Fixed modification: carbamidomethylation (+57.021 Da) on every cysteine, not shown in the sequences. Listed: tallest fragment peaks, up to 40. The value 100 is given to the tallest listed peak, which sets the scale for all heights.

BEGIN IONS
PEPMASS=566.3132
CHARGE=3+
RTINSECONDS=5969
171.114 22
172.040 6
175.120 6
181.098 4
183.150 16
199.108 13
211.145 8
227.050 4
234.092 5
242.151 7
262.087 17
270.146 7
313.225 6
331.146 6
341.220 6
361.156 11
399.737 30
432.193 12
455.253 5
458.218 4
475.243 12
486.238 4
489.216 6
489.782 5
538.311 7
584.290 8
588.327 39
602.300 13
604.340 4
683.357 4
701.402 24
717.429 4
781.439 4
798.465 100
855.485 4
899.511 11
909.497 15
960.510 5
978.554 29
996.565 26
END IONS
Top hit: TCVAIGVPTPIINWR
Probability: 99%
Monoisotopic mass: 1695.9130 Da
Precursor error: +2.8 ppm
Explained intensity: 80%
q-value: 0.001
From protein: Basement membrane-specific heparan sulfate proteoglycan core protein (HSPG2, P98160)
Protein positions: 427-441
Order taken from the database: T1-C2, I5-G6, P10-I11, N13-W14
What each peak is: y1 (175.12) | y3 (475.24) | y4 (588.33) | y6 (798.47) | y6^2 (399.74) | y7 (899.51) | y8 (996.57) | b2 (262.09) | b3 (361.16) | b4 (432.19) | b6 (602.30) | y3-17 (458.22) | y6-17 (781.44) | y8-18 (978.55) | y8-18^2 (489.78) | b6-18 (584.29) | b7-18 (683.36) | a2 (234.09) | internal VA (171.11) | internal PT-18 (181.10) | internal PI-28 (183.15) | internal PT (199.11) | internal PI (211.15) | internal AIG (242.15) | internal CVA (331.15) | internal IIN (341.22)

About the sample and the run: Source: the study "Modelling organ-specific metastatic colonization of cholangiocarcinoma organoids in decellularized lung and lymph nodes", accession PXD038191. The sample was prepared from Homo sapiens. The sample: material: decellularized lung tissue. Enzymatic digestion was performed using trypsin. Run on Orbitrap Fusion Lumos, fragmented with HCD.